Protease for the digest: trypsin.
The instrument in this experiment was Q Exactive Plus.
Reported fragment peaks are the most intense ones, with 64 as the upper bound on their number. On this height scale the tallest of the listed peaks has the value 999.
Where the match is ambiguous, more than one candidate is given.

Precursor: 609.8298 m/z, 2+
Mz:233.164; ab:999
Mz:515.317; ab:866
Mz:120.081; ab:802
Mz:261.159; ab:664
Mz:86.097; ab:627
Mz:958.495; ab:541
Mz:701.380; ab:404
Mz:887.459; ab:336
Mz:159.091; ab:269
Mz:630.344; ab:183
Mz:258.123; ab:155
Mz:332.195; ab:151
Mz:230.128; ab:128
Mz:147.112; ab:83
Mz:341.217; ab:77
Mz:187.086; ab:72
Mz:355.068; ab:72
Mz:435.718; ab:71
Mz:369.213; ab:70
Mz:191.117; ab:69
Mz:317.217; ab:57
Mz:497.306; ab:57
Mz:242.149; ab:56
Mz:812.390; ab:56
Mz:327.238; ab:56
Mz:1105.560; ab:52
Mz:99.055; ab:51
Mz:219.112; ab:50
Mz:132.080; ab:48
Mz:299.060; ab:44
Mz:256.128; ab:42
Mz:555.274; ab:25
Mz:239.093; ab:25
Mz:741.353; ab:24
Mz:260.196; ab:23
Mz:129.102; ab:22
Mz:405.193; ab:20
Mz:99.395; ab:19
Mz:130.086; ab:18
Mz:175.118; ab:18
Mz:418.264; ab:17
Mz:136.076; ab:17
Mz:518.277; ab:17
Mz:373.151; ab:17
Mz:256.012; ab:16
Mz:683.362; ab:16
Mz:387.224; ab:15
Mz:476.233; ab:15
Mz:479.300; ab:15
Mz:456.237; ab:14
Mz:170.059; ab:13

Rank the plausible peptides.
{"LFAWADPTGIK": "99%"}

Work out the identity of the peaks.
Imm-L/I: 86.097
Imm-F: 120.081
y1-H2O: 129.102
y1-NH3: 130.086
y1: 147.112
Imm-W: 159.091
int(FA-CO): 191.117
int(FA): 219.112
int(AW-CO): 230.128
a2: 233.164
int(PTG): 256.128
int(AW): 258.123
y2: 260.196
b2: 261.159
y3: 317.217
b3: 332.195
int(PTGI): 369.213
int(WAD): 373.151
int(FAW): 405.193
y4: 418.264
y8-NH3++: 435.718
y5-H2O: 497.306
y5: 515.317
b4: 518.277
y6: 630.344
y7: 701.380
y8: 887.459
y9: 958.495
y10: 1105.560

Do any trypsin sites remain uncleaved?
The peptide contains none.

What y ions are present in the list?
y1, y2, y3, y4, y5, y6, y7, y8, y9 and y10.

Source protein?
Vacuolar protein sorting-associated protein 13C isoform X1 (vps13c.L, A0A8J1MMF3), residues 3023 to 3033 (other genes whose proteins hold it: 1).